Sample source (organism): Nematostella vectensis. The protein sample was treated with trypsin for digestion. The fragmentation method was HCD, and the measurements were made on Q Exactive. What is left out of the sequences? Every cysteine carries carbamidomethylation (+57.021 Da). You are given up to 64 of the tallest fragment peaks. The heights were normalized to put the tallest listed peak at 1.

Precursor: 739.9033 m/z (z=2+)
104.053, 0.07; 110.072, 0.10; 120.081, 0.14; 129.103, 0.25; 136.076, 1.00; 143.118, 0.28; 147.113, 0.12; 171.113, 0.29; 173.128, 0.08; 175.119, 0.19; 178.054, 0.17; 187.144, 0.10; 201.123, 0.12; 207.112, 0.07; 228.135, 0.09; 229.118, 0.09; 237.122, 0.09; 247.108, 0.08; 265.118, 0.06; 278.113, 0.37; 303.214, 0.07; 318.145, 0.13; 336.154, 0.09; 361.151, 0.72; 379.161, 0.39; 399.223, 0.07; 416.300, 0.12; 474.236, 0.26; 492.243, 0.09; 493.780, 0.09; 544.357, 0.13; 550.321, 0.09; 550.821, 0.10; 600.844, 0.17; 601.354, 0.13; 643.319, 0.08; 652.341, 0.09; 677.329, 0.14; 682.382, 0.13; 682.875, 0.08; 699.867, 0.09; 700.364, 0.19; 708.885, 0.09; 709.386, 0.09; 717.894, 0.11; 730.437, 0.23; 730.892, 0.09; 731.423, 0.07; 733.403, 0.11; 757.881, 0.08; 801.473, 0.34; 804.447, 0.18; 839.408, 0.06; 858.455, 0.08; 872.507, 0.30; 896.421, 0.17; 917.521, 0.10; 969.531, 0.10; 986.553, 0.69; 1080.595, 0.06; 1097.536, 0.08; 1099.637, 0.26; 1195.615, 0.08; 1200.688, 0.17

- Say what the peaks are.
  {"y1-H2O": 129.103, "Imm-Y": 136.076, "a2": 143.118, "y1": 147.113, "b2": 171.113, "b4": 399.223, "y6": 733.403, "y7": 804.447, "y8": 917.521, "y9": 1080.595, "y10": 1195.615}

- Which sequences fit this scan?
  AVLDYIATLDKEK - 90%

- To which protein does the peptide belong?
  Leucine-rich repeat-containing protein 47 (NEMVEDRAFT_v1g203816, A7RY02), residues 229 to 241.

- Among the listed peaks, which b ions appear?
  b2 and b4.

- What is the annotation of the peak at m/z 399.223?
  m/z 399.223: b4, the first 4 residues (AVLD), charge 1+.

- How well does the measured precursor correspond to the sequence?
  Using the theoretical m/z of 739.9087, one obtains an error of -7.3 ppm.